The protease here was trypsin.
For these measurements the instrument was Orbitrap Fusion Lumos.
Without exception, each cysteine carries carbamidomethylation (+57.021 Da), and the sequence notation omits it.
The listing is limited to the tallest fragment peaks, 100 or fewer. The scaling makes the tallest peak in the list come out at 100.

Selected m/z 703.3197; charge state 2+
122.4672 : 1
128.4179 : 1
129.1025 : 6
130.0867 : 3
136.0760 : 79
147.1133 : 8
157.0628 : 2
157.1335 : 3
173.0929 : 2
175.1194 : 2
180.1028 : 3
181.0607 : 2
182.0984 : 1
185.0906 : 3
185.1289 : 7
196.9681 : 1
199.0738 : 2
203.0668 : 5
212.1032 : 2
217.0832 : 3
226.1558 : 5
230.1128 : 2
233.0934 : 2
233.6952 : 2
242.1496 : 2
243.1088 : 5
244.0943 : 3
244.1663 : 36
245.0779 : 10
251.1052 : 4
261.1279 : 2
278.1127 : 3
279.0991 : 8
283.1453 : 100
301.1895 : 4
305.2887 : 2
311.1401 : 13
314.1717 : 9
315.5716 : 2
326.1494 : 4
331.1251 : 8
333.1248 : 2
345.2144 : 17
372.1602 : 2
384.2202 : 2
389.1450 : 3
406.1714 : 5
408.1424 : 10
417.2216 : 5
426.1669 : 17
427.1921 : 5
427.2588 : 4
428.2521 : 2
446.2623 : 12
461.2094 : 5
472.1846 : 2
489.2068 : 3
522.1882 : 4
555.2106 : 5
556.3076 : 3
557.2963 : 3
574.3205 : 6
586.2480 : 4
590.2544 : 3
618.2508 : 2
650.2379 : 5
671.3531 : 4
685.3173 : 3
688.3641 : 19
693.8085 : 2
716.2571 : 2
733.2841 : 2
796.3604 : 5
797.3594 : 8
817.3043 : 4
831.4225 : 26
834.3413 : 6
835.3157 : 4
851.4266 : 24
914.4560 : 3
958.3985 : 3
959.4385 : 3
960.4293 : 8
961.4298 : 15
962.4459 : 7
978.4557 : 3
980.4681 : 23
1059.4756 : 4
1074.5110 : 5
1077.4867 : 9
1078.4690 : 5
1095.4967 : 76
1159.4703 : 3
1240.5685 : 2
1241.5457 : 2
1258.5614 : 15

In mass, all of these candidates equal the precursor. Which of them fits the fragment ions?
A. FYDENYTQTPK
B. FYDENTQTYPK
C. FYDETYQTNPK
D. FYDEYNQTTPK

D, peptide FYDEYNQTTPK. In terms of matched b and y ions, the counts are 11 for A, 9 for B, 9 for C and 13 for D.

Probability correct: 99%
Peak labels:
- y1, 147.1133
- y2, 244.1663
- y3, 345.2144
- y4, 446.2623
- y5, 574.3205
- y6, 688.3641
- y7, 851.4266
- y8, 980.4681
- y9, 1095.4967
- y10, 1258.5614
- b2, 311.1401
- b3, 426.1669
- b4, 555.2106
- y1-18, 129.1025
- y1-17, 130.0867
- y2-18, 226.1558
- y4-18, 428.2521
- y5-18, 556.3076
- y5-17, 557.2963
- y9-18, 1077.4867
- y9-17, 1078.4690
- y10-17, 1241.5457
- a2, 283.1453
- int(QT-18), 212.1032
- int(DE-28), 217.0832
- int(QT), 230.1128
- int(NQ), 243.1088
- int(DE), 245.0779
- int(YD-28), 251.1052
- int(YN), 278.1127
- int(YD), 279.0991
- int(YNQ), 406.1714
- int(YDE), 408.1424
- int(DEYN), 522.1882
- imm Y, 136.0760